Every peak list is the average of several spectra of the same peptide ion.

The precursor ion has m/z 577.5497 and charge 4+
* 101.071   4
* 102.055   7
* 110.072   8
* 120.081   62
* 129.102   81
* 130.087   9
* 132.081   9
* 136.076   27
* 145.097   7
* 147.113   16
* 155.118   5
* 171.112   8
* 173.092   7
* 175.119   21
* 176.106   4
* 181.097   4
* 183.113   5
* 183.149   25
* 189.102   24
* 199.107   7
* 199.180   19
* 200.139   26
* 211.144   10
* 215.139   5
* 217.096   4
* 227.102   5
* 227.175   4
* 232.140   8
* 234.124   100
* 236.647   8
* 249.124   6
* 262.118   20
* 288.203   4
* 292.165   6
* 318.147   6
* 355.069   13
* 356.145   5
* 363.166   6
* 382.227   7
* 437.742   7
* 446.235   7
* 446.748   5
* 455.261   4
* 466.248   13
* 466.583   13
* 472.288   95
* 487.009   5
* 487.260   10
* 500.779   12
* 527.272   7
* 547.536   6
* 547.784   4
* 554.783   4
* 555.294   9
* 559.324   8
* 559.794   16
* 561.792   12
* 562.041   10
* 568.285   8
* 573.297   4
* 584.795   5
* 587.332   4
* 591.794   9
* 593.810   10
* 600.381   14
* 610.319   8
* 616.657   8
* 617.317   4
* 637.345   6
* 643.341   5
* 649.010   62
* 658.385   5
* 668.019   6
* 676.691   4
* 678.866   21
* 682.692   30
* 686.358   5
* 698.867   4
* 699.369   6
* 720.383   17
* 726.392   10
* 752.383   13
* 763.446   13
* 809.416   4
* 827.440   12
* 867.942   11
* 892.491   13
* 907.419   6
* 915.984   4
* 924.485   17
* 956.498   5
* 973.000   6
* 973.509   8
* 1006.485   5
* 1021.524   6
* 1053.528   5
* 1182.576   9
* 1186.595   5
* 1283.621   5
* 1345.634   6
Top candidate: [Carbamidomethyl]-GFTPLFRPDTPEEYKPTVR, 99%
Modified residues: carbamidomethylation on the N-terminus | Elemental formula: C106H159N27O31 | Theoretical neutral mass: 2306.1695 Da | Intensity explained: 56%
Assigned peaks: E immonium 102.055, F immonium 120.081, Y immonium 136.076, TP-CO internal 171.112, y1 175.119, TP-H2O internal 181.097, PL-CO internal 183.149, TP internal 199.107, PL internal 211.144, PE internal 227.102, a2 234.124, y4++ 236.647, FT internal 249.124, b2 262.118, YK internal 292.165, PEE internal 356.145, b3 363.166, y6++ 382.227, y7-H2O++ 437.742, y7++ 446.748, y4-NH3 455.261, y4 472.288, y16++++ 487.009, b8++ 487.260, b5-H2O 555.294, y9++ 559.794, b5 573.297, y5 600.381, y10++ 610.319, y15+++ 616.657, y16+++ 649.010, y17+++ 682.692, PLFRPD internal 726.392, y6 763.446, y14++ 867.942, y7 892.491, y15++ 924.485, b8-NH3 956.498, y16++ 973.000, y16++ 13C 973.509, y8 1021.524

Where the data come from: Material from Escherichia coli was analysed. Fragmentation was done with HCD.